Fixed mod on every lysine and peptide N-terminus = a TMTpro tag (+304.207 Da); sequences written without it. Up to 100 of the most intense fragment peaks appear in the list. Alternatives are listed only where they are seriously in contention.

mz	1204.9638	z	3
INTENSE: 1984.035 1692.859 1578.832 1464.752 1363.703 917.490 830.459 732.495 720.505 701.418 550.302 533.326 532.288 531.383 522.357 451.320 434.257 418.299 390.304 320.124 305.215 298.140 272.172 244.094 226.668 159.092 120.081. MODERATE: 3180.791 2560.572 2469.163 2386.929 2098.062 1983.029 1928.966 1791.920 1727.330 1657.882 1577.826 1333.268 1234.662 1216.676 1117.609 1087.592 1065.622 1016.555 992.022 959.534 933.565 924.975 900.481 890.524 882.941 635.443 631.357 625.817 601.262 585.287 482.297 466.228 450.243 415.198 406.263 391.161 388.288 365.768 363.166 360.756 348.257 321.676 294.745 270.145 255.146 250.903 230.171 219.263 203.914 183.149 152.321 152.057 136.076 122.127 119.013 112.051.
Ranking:
#1 EVPAESVTVWIDPLDATQEYTEDLRK	99%
Modified residues: only the fixed ones; Molecular formula: C149[13C]14H256N34[15N]4O53; Theoretical neutral mass: 3611.8856 Da; Mass error: -4.4 ppm; Bonds covered: 14 of 25; Protein's organism: Homo sapiens
Peak labels: imm. Y 136.076; imm. W 159.092; int. PAE 298.140; tag ion 305.215; y(3)^2+ 360.756; a(1) 406.263; int. WID 415.198; b(1) 434.257; y(1) 451.320; b(2) 533.326; int. PAESVT 585.287; b(4) 701.418; y(3) 720.505; b(5) 830.459; b(6) 917.490; y(14)^2+ 992.022; b(7) 1016.555; y(6) 1065.622; b(8) 1117.609; b(9) 1216.676; y(11) 1657.882; y(14) 1983.029; y(14) iso1 1984.035; y(15) 2098.062

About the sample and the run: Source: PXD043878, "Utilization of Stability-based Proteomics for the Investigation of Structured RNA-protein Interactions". The sample was obtained from Homo sapiens. Conditions of this sample: strain: LNCaP; material: nuclear lysate. The peptides result from digestion with trypsin. Run on Orbitrap Exploris 480, fragmented with HCD.